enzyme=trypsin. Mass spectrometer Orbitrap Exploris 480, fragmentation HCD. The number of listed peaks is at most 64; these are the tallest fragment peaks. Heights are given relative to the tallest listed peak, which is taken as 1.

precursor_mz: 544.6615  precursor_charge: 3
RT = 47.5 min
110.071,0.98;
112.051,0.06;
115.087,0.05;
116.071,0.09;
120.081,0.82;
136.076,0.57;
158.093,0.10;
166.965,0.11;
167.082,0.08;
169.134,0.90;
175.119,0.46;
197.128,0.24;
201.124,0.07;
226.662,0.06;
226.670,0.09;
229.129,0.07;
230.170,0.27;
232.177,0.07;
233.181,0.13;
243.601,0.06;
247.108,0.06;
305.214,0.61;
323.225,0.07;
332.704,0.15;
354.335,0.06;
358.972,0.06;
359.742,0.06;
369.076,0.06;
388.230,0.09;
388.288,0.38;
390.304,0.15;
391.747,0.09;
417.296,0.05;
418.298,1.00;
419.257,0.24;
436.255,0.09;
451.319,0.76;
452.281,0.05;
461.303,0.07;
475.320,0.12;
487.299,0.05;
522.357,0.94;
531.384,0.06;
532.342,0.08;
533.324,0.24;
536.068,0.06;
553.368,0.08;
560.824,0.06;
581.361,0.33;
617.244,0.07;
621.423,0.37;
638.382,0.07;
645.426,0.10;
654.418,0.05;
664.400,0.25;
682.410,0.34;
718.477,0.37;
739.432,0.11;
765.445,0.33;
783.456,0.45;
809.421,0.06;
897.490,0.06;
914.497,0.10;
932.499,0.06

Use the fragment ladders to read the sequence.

Precursor record: m/z 544.6615 | charge 3+ | neutral mass 1630.963 Da.

y ions, from the C-terminus, starting at water plus a proton (19.018):
y1 451.319: +432.301 = K(+304.21)
y2 522.357: +71.038 = A
y3 621.423: +99.066 = V
y4 718.477: +97.054 = P
Beyond the last y ion, up to the whole peptide (MH+): 913.49 = a gap (residues unknown)

b-ion ladder, read starting at the N-terminus, from a single proton (1.007):
b1 418.298: +417.291 = L/I with the terminal +304.21
b2 581.361: +163.063 = Y
b3 682.410: +101.049 = T
b4 783.456: +101.046 = T
b5 914.497: +131.041 = M

Match: (tmtpro)-LYTTMPVAK(tmtpro), calculated mass 1630.961 Da. The mass differences alone cannot distinguish L from I.

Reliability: firm
Peak labels:
- 136.076: immonium Y
- 169.134: internal PV-28
- 197.128: internal PV
- 305.214: whole tag
- 359.742: y4^2
- 390.304: a1
- 418.298: b1
- 451.319: y1
- 522.357: y2
- 553.368: a2
- 581.361: b2
- 621.423: y3
- 654.418: a3
- 664.400: b3-18
- 682.410: b3
- 718.477: y4
- 765.445: b4-18
- 783.456: b4
- 914.497: b5